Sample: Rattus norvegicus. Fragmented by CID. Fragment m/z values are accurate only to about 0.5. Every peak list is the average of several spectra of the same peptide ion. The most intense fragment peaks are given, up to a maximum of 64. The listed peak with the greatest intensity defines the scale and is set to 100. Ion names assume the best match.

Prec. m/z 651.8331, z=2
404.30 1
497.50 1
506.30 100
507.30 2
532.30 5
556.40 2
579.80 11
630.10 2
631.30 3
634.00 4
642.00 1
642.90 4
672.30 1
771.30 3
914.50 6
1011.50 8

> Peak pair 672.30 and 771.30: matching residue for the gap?
It works out to 99.00, which fits valine (V) (residue mass 99.07).

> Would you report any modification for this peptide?
No, nothing to report.

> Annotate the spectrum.
404.30 y3+, 532.30 y4+, 631.30 y5+, 914.50 y7+, 1011.50 y8+, 506.30 y8++, 579.80 y9++, 672.30 b6+, 771.30 b7+, 642.90 prec-H2O++

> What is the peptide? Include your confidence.
* GSFPPWVQQTR	99%

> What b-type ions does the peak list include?
b6 and b7.

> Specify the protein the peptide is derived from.
Ras/Rap GTPase-activating protein SynGAP (Syngap1, Q9QUH6), residues 1297 to 1307.

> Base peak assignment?
The peak at m/z 506.30 is the ion y8++, which here means the last 8 residues (PPWVQQTR), charge 2+.

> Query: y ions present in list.
y3, y4, y5, y7, y8 and y9.